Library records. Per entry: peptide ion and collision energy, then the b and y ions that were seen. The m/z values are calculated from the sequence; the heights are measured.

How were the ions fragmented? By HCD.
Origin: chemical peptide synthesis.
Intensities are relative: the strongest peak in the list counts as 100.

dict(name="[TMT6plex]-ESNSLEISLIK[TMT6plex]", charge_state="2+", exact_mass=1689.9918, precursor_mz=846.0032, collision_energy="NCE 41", masses=[359.213,376.276,446.245,489.360,560.288,602.444,647.320,689.476,760.404,802.560,889.446,931.603,1002.531,1044.687,1089.562,1131.719,1202.647,1245.762,1315.731,1332.794], heights=[44,86,21,39,31,21,55,48,40,19,100,15,33,5,36,7,12,4,9,5], label=["b1","y1","b2","y2","b3","y3","b4","y4","b5","y5","b6","y6","b7","y7","b8","y8","b9","y9","b10","y10"])

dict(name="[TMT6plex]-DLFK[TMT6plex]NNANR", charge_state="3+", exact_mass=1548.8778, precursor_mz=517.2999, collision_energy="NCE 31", masses=[175.119,289.162,345.197,360.199,458.281,473.275,474.242,481.807,538.829,546.809,588.285,595.850,603.351,605.350,631.369,688.390], heights=[37,2,26,4,17,9,6,30,34,14,8,52,73,7,45,100], label=["y1","y2","b1","y3","b2","y6(2+)","y4","b4(2+)","b5(2+)","y7(2+)","y5","b6(2+)","y8(2+)","b3","b7(2+)","b8(2+)"])

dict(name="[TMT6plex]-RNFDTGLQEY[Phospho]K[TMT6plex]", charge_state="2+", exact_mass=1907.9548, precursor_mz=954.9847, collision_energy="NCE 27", masses=[376.276,386.271,500.314,619.305,647.383,748.348,762.410,863.457,876.407,1033.563,1046.512,1147.560,1161.621,1262.587,1290.664,1523.698], heights=[19,20,7,18,9,7,100,6,22,14,13,81,6,6,12,9], label=["y1","b1","b2","y2","b3","y3","b4","b5","y4","b7","y6","y7","b8","y8","b9","y10"])

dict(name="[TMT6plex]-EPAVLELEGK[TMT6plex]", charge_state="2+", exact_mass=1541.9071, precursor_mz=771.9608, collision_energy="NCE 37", masses=[359.213,376.276,433.297,456.266,527.303,544.332,562.340,592.858,626.371,675.424,739.455,804.466,868.498,917.551,981.582,1016.619,1087.656,1110.624,1167.646,1184.709], heights=[100,31,51,8,27,5,26,3,33,36,25,29,23,32,11,11,22,12,4,57], label=["b1","y1","y2","b2","b3","y8(2+)","y3","y9(2+)","b4","y4","b5","y5","b6","y6","b7","y7","y8","b8","b9","y9"])

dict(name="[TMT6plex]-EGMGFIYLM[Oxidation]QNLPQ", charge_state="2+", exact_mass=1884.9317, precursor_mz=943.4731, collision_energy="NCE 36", masses=[147.076,244.129,357.213,359.213,416.234,547.275,604.296,751.365,864.449,1027.512,1140.596,1287.631,1529.733], heights=[25,100,4,5,3,6,11,43,52,44,21,4,2], label=["y1","y2","y3","b1","b2","b3","b4","b5","b6","b7","b8","b9","b11"])

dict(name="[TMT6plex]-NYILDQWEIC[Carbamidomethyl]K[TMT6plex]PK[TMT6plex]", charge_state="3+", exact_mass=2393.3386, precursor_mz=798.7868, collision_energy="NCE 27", masses=[473.328,552.354,620.361,773.944,848.472,888.000,944.542,961.516,976.530,990.617], heights=[75,50,25,100,75,25,25,100,25,25], label=["y2","y5(2+)","b3","y8(2+)","b5","y10(2+)","y11(2+)","b11(2+)","b6","y4"])

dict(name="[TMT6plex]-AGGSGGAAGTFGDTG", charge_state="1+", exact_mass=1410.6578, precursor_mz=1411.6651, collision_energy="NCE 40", masses=[177.087,301.207,358.229,415.250,502.282,559.304,616.325,687.362,758.399,815.421,916.469], heights=[4,57,39,38,32,44,100,66,27,27,5], label=["y2","b1","b2","b3","b4","b5","b6","b7","b8","b9","b10"])

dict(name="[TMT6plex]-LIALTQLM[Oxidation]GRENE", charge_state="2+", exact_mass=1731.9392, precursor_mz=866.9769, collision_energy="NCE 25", masses=[343.254,391.146,456.338,527.375,604.269,640.460,671.908,736.429,741.507,751.304,793.450,864.388,869.566,982.650,992.447,1093.494,1129.685,1206.578,1277.615,1390.699], heights=[79,9,100,71,31,78,42,55,23,25,97,16,34,22,14,39,18,25,24,17], label=["b1","y3","b2","b3","y5","b4","b10(2+)","b11(2+)","b5","y6","b12(2+)","y7","b6","b7","y8","y9","b8","y10","y11","y12"])

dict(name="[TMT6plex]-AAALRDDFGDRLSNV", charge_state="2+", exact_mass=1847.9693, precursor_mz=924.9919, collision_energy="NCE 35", masses=[301.207,372.244,443.282,471.764,556.366,588.346,631.322,709.373,712.467,827.494,866.452,907.463,942.521,1022.490,1137.517,1261.637], heights=[21,21,29,14,21,64,36,14,14,43,29,100,86,29,7,36], label=["b1","b2","b3","b7(2+)","b4","y5","b10(2+)","b11(2+)","b5","b6","b14(2+)","y8","b7","y9","y10","b10"])

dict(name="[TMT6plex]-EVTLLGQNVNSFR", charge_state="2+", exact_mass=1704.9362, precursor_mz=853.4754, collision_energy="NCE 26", masses=[175.119,322.187,359.213,409.219,458.281,523.262,559.329,622.331,672.413,736.374,785.497,842.518,864.432,921.454,970.577,1034.538,1084.620,1147.622,1183.688,1248.670,1297.731,1347.738,1384.763], heights=[42,10,100,10,81,13,58,8,83,16,99,20,13,100,20,55,16,28,18,54,8,37,4], label=["y1","y2","b1","y3","b2","y4","b3","y5","b4","y6","b5","b6","y7","y8","b7","y9","b8","y10","b9","y11","b10","y12","b11"])

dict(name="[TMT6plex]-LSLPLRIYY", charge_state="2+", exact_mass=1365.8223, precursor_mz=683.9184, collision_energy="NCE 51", masses=[182.081,343.254,345.145,430.286,455.308,543.370,614.330,640.423,753.507,824.466,937.551,1024.583], heights=[4,34,4,100,3,89,3,5,7,5,1,2], label=["y1","b1","y2","b2","b6(2+)","b3","y4","b4","b5","y6","y7","y8"])

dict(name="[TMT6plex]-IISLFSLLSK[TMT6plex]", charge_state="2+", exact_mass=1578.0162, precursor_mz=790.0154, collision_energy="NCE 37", masses=[343.254,376.276,456.338,463.308,543.370,576.392,656.454,689.476,776.508,803.523,890.555,923.576,1003.639,1036.660,1116.723,1123.692,1203.755,1236.776], heights=[100,33,50,51,66,40,38,22,49,30,27,51,22,22,18,46,8,46], label=["b1","y1","b2","y2","b3","y3","b4","y4","y5","b5","b6","y6","b7","y7","b8","y8","b9","y9"])

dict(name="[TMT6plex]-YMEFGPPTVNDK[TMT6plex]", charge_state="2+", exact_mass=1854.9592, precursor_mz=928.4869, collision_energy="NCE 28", masses=[376.276,393.234,491.303,500.287,524.274,602.332,605.346,653.317,704.414,800.385,805.462,857.406,902.514,954.459,999.567,1056.589,1152.560,1203.657,1251.628,1332.700,1365.671,1463.740,1480.698], heights=[100,36,11,15,25,2,28,68,10,55,4,74,17,7,59,47,5,27,7,8,4,8,16], label=["y1","b1","y2","y7(2+)","b2","y9(2+)","y3","b3","y4","b4","y5","b5","y6","b6","y7","y8","b8","y9","b9","y10","b10","y11","b11"])

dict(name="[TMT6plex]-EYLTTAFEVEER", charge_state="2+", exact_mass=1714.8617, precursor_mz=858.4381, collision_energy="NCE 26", masses=[175.119,304.162,359.213,433.204,522.276,532.273,635.360,736.408,808.384,837.456,879.421,908.493,980.468,1055.561,1081.516,1184.604,1194.600,1283.672,1357.663,1412.715,1541.757], heights=[64,100,64,6,40,31,43,24,11,30,12,36,22,24,49,48,29,21,55,54,25], label=["y1","y2","b1","y3","b2","y4","b3","b4","y6","b5","y7","b6","y8","b7","y9","b8","y10","b9","y11","b10","b11"])